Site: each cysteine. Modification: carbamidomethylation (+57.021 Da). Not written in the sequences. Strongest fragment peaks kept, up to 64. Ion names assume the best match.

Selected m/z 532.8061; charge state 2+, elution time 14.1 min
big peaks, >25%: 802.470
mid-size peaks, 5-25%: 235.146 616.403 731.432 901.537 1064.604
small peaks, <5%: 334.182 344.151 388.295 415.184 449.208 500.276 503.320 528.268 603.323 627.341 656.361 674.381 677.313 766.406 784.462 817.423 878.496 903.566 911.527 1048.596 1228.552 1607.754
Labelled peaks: y3 +LKK = 388.30 | y4 +D = 503.32 | y5 +I = 616.40 | y6 +D = 731.43 | y7 +A = 802.47 | y8 +V = 901.54 | b3 +YVA = 334.18 | b4 +D = 449.21 | b6 +ID = 677.31 | y7-H2O = 784.46 | a2 = 235.15 | precursor = 1064.60 | internal-ADID = 415.18
Top candidate: YVADIDLKK
Estimated confidence: very high, 99%
PTMs: none; Elemental formula: C49H81N11O15; Monoisotopic mass: 1063.5914 Da; Cleavages seen: 6 of 8; Observed mass: 1063.598 Da

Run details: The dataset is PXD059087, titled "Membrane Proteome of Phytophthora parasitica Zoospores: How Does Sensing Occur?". Species sampled: Phytophthora nicotianae. Sample conditions: material: zoospore flagella membrane fraction; time: zoospore stage; medium: V8 liquid medium, then 2% water agar for 7 days, zoospores released in water; extract: membrane-enriched (Mem-PER), SDS-PAGE gel band in-gel tryptic digest. The digesting enzyme was trypsin. Instrument: timsTOF Pro.